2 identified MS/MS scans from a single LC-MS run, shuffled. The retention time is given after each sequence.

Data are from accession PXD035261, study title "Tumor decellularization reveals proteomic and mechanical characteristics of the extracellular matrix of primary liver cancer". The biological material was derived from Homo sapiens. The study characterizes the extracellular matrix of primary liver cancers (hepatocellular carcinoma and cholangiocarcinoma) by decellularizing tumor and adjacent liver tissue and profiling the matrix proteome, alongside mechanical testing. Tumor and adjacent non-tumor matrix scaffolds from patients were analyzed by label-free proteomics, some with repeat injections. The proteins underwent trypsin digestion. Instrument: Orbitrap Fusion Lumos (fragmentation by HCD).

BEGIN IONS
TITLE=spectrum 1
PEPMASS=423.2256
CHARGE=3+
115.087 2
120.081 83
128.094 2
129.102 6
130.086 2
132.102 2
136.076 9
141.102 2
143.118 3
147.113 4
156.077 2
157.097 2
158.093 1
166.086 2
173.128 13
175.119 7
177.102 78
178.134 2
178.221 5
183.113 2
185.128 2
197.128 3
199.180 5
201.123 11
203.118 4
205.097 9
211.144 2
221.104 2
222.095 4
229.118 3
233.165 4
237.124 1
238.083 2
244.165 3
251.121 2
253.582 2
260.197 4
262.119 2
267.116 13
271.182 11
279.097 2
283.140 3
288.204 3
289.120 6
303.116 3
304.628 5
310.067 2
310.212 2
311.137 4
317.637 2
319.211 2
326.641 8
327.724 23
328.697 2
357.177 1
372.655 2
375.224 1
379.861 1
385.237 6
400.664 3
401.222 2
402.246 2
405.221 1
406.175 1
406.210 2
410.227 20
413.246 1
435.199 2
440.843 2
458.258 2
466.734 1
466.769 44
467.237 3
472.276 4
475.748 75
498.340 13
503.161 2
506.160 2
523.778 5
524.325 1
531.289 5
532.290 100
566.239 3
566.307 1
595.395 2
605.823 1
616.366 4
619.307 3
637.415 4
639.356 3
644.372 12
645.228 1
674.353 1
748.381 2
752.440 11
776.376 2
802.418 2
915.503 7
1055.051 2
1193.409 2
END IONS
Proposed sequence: GFMYDRPLRL
Estimated probability: 99%
Fragment matches: imm. F at 120.08; y1 at 132.10; imm. Y at 136.08; a2 at 177.10; b2 at 205.10; int(PL) at 211.14; int(YD) at 279.10; y2 at 288.20; y5-NH3++ at 319.21; y5++ at 327.72; y6++ at 385.24; int(YDR) at 435.20; y7-NH3++ at 458.26; y7++ at 466.77; y4 at 498.34; y8-NH3++ at 523.78; y8++ at 532.29; int(MYDR) at 566.24; y9++ at 605.82; y5-NH3 at 637.42; y6-NH3 at 752.44; y7-NH3 at 915.50
tR = 42.6 min

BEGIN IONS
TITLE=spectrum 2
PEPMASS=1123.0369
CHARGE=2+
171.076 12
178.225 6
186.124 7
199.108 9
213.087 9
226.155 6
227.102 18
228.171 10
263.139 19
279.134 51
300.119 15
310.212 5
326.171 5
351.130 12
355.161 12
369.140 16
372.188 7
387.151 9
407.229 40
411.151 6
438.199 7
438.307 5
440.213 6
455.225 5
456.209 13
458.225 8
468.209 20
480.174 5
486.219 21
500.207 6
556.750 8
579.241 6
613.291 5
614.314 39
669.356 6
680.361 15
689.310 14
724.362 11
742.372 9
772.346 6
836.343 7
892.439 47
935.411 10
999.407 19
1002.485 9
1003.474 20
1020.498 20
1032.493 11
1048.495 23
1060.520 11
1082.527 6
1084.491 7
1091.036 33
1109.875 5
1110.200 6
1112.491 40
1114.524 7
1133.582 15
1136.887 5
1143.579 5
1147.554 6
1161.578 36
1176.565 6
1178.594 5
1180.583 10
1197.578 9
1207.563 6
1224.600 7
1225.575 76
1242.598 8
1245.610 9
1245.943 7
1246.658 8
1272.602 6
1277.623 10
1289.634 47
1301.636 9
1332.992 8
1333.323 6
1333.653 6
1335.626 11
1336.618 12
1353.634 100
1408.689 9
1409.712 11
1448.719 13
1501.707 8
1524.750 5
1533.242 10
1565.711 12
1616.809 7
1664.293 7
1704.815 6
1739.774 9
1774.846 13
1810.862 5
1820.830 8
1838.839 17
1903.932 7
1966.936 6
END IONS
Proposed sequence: KGGETSEM[Oxidation]YLIQPDSSVKPY
Estimated probability: 99%
Fragment matches: b2 at 186.12; int(PD) at 213.09; int(KP) at 226.16; int(VK) at 228.17; y2 at 279.13; int(PDS) at 300.12; b4-NH3 at 355.16; b4 at 372.19; int(PDSS) at 387.15; y3 at 407.23; b5-H2O at 455.23; b5-NH3 at 456.21; int(PDSSV) at 486.22; b10++ at 556.75; b11++ at 613.29; int(PDSSVK) at 614.31; y6 at 680.36; b7 at 689.31; b8-CH4SO at 772.35; b8 at 836.34; y8 at 892.44; b9-CH4SO at 935.41; b9 at 999.41; y9-H2O at 1002.49; y9-NH3 at 1003.47; y9 at 1020.50; b19++ at 1032.49; b10-CH4SO at 1048.50; a10 at 1084.49; p-CH4SO++ at 1091.04; b10 at 1112.49; p-NH3++ at 1114.52; y10 at 1133.58; b11-CH4SO at 1161.58; a11 at 1197.58; b11-H2O at 1207.56; b11 at 1225.58; y11 at 1246.66; b12-CH4SO at 1289.63; b12-H2O at 1335.63; b12-NH3 at 1336.62; b12 at 1353.63; b14-CH4SO at 1501.71; b14 at 1565.71; b16 at 1739.77; b17-CH4SO at 1774.85; b17-H2O at 1820.83; b17 at 1838.84; b18 at 1966.94
tR = 37.5 min